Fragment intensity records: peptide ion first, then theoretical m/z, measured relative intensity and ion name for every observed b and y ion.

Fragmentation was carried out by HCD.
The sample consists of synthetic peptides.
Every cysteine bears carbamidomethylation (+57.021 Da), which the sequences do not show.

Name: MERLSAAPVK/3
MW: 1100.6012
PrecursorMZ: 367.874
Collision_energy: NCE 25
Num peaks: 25
147.11 22 y(1)
172.12 7 y(3)++
207.64 2 y(4)++
209.10 1 b(3)++
243.16 1 y(5)++
246.18 5 y(2)
261.09 1 b(2)
265.64 1 b(4)++
286.67 1 y(6)++
309.16 2 b(5)++
343.23 30 y(3)
344.68 2 b(6)++
380.19 3 b(7)++
414.27 10 y(4)
417.19 4 b(3)
421.27 16 y(8)++
428.72 2 b(8)++
485.31 8 y(5)
485.79 100 y(9)++
530.28 2 b(4)
572.34 5 y(6)
617.31 4 b(5)
685.42 1 y(7)
688.34 12 b(6)
759.38 10 b(7)

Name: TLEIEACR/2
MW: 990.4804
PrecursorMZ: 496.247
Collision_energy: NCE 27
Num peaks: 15
175.12 3 y(1)
215.14 49 b(2)
268.12 1 y(4)++
324.66 1 y(5)++
335.15 4 y(2)
344.18 20 b(3)
389.18 1 y(6)++
406.19 16 y(3)
445.72 2 y(7)++
457.27 2 b(4)
535.23 33 y(4)
586.31 1 b(5)
648.31 42 y(5)
777.36 100 y(6)
890.44 2 y(7)

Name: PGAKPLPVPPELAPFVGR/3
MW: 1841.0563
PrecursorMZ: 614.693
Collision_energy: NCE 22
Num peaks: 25
226.12 1 b(3)
288.17 2 y(5)++
323.69 1 y(6)++
331.21 2 b(7)++
331.21 2 y(3)
354.21 1 b(4)
380.23 2 y(7)++
380.74 8 b(8)++
429.27 14 b(9)++
477.79 1 b(10)++
493.28 2 y(9)++
541.80 100 y(10)++
542.31 56 b(11)++
575.33 8 y(5)
598.86 4 b(12)++
634.37 7 b(13)++
646.37 2 y(6)
661.40 1 b(7)
682.90 1 b(14)++
759.45 1 y(7)
760.47 37 b(8)
888.49 1 y(8)
985.55 9 y(9)
1082.60 3 y(10)
1083.62 2 b(11)

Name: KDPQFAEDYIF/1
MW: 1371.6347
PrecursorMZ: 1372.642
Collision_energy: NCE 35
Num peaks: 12
244.13 77 b(2)
279.17 3 y(2)
341.18 6 b(3)
469.24 58 b(4)
616.31 70 b(5)
687.35 57 b(6)
816.39 56 b(7)
931.42 100 b(8)
1032.47 4 y(8)
1094.48 71 b(9)
1129.52 20 y(9)
1207.56 41 b(10)

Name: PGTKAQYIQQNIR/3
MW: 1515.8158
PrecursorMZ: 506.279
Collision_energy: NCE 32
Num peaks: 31
155.08 4 b(2)
175.12 10 y(1)
228.13 1 b(5)++
256.13 3 b(3)
265.66 1 y(4)++
288.20 4 y(2)
292.16 1 b(6)++
329.69 2 y(5)++
373.70 15 b(7)++
384.22 6 b(4)
386.23 2 y(6)++
402.25 14 y(3)
430.24 3 b(8)++
455.26 3 b(5)
494.27 2 b(9)++
530.30 42 y(4)
558.30 1 b(10)++
567.31 1 y(9)++
583.32 9 b(6)
615.32 1 b(11)++
631.35 3 y(10)++
658.36 100 y(5)
681.88 3 y(11)++
710.39 15 y(12)++
746.38 26 b(7)
771.45 24 y(6)
859.47 7 b(8)
934.51 13 y(7)
987.53 1 b(9)
1062.57 5 y(8)
1133.61 6 y(9)

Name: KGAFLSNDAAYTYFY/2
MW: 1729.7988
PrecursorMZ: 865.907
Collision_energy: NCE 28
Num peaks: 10
182.08 100 y(1)
329.15 87 y(2)
569.78 20 b(11)++
620.30 31 b(12)++
833.42 40 b(8)
904.45 23 b(9)
975.49 52 b(10)
1138.55 43 b(11)
1239.60 25 b(12)
1402.66 35 b(13)

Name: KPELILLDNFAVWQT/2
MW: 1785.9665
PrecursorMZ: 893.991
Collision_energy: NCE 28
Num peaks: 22
120.07 1 y(1)
226.15 2 b(2)
248.12 27 y(2)
355.20 2 b(3)
434.20 33 y(3)
468.28 3 b(4)
518.81 3 b(9)++
533.27 4 y(4)
581.37 15 b(5)
592.34 9 b(10)++
627.86 10 b(11)++
677.39 5 b(12)++
694.45 9 b(6)
770.43 12 b(13)++
807.53 12 b(7)
834.46 6 b(14)++
922.56 8 b(8)
1036.60 7 b(9)
1183.67 10 b(10)
1254.71 35 b(11)
1353.78 100 b(12)
1539.86 24 b(13)

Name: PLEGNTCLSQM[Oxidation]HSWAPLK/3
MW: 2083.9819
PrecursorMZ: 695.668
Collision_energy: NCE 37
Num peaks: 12
147.11 57 y(1)
211.14 73 b(2)
260.20 23 y(2)
340.19 18 b(3)
357.25 100 y(3)
397.21 6 b(4)
428.29 28 y(4)
614.37 6 y(5)
701.40 25 y(6)
838.46 24 y(7)
972.45 6 b(9)
1200.58 8 y(10)